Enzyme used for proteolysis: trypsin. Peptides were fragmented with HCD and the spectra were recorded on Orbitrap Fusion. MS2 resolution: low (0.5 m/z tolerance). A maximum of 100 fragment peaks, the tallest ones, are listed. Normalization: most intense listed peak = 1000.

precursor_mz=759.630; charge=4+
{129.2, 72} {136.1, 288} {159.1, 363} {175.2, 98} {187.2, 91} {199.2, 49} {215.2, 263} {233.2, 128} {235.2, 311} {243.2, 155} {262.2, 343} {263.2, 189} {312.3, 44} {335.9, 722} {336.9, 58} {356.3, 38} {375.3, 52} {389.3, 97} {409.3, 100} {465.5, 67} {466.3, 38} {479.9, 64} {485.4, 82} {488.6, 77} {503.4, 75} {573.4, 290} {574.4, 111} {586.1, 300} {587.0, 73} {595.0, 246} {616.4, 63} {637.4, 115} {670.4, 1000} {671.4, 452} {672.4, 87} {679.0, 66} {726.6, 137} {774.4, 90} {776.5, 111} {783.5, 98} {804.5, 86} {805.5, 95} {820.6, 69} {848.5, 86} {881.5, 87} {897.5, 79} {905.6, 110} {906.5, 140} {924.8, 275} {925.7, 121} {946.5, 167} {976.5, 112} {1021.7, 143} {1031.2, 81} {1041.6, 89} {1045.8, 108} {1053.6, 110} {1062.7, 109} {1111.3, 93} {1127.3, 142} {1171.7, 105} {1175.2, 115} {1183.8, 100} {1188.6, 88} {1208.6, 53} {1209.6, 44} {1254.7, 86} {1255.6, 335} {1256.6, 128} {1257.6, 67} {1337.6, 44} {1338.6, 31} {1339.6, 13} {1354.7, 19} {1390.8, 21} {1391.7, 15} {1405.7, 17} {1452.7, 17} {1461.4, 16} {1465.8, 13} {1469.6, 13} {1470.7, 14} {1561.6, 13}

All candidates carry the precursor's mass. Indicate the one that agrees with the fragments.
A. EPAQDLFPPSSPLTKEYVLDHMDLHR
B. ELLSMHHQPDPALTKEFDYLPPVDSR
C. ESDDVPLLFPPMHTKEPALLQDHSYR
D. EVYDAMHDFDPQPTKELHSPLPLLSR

B, peptide ELLSMHHQPDPALTKEFDYLPPVDSR. How many b and y ions match? 6 for A, 25 for B, 3 for C and 7 for D.

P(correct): 99%
Fragment assignments: 670.4 [y6]; 335.9 [y6(2+)]; 671.4 [y6 isotope]; 262.2 [y2]; 573.4 [y5]; 136.1 [imm(Y)]; 924.8 [y16(2+)]; 215.2 [a2]; 595.0 [b10(2+)]; 946.5 [y8]; 243.2 [b2]; 1021.7 [y18-18(2+)]; 1127.3 [b19(2+)]; 726.6 [b13-18(2+)]; 976.5 [b8]; 905.6 [b16-18(2+)]; 1045.8 [b18(2+)]; 1171.7 [b10-17]; 1183.8 [b20(2+)]; 175.2 [y1]; 783.5 [y7]; 1188.6 [b10]; 848.5 [b7]; 488.6 [b8(2+)]; 679.0 [b12(2+)]; 1208.6 [y10]; 1337.6 [y11]; 1209.6 [y10 isotope]; 356.3 [b3]; 1465.8 [y12]